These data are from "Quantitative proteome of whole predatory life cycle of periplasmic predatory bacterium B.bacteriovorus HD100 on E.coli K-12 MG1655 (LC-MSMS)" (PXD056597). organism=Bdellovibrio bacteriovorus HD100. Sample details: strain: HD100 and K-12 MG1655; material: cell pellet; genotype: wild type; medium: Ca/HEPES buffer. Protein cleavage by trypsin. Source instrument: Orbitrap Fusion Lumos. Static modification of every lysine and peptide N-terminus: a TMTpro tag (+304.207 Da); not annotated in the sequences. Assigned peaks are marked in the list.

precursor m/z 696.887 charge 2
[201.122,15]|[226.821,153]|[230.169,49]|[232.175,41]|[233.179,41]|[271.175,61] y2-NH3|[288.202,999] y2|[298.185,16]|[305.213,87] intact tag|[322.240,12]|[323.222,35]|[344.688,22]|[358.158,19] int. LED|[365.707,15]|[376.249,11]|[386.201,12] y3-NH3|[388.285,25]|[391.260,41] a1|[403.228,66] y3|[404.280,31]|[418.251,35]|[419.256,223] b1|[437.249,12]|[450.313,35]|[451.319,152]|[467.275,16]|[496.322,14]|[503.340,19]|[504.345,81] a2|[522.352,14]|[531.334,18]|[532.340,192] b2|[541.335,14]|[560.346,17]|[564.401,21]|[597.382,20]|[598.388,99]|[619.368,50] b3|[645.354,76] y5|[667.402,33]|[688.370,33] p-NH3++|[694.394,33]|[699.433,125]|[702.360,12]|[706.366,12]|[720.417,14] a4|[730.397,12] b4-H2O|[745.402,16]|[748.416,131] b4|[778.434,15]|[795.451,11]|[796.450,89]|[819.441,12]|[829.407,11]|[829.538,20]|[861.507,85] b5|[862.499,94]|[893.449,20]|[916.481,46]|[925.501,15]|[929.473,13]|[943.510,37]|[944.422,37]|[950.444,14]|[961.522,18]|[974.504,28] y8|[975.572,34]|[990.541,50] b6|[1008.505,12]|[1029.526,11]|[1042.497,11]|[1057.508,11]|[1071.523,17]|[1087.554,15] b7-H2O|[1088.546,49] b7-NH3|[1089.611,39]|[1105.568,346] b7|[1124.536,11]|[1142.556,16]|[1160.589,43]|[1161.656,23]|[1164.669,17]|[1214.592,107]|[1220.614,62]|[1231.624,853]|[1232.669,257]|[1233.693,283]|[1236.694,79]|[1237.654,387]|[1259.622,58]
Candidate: NLSELEDIR 0.99
Modifications: only the fixed ones; Calculated mass: 1391.7581 Da; Intensity explained: 40%; Bond coverage: 7 of 8; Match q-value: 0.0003; Protein's organism: Bdellovibrio bacteriovorus; Measured neutral mass: 1391.759 Da